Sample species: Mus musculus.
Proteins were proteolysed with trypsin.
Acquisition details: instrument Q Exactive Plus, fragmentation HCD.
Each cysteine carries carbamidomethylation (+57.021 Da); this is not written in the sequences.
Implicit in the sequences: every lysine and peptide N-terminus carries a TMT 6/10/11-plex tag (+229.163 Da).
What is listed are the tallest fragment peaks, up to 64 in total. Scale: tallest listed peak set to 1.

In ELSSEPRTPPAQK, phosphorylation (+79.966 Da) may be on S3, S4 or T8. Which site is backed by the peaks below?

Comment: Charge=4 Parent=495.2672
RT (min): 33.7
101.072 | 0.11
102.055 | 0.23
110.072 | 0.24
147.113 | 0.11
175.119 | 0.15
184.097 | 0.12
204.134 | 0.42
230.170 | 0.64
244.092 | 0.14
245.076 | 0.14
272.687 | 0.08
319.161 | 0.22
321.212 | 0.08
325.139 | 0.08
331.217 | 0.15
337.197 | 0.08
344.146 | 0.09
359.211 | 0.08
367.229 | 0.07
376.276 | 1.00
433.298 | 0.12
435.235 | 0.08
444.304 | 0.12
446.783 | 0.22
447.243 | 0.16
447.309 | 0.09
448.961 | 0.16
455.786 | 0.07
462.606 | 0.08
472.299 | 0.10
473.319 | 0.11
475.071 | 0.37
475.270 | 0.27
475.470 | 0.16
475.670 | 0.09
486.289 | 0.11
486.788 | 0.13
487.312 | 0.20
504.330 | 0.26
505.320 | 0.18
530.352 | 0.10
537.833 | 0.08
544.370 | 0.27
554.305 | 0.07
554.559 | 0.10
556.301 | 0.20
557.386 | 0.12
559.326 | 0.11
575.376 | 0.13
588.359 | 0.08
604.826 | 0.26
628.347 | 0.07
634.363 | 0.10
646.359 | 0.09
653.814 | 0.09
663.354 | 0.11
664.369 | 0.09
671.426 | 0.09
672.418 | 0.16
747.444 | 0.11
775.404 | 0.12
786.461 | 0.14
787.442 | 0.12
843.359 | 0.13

Position of the modification: T8. Written out: ELSSEPRT[Phospho]PPAQK. b4 at 646.359 and b5 at 775.404 can be matched with the modification on T8, but not with it on S4. Take b3 at 559.326, b4 at 646.359 and b5 at 775.404: this evidence fits T8 and not S3.

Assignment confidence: almost certain, 98%
Peak identities: 101.072 immonium Q; 102.055 immonium E; 230.170 intact tag; 331.217 a1; 359.211 b1; 376.276 y1; 444.304 a2; 472.299 b2; 487.312 y2-NH3; 504.330 y2; 556.301 b8-H3PO4 2+; 559.326 b3; 575.376 y3; 604.826 b9-H3PO4 2+; 628.347 b4-H2O; 646.359 b4; 653.814 b9 2+; 672.418 y4; 775.404 b5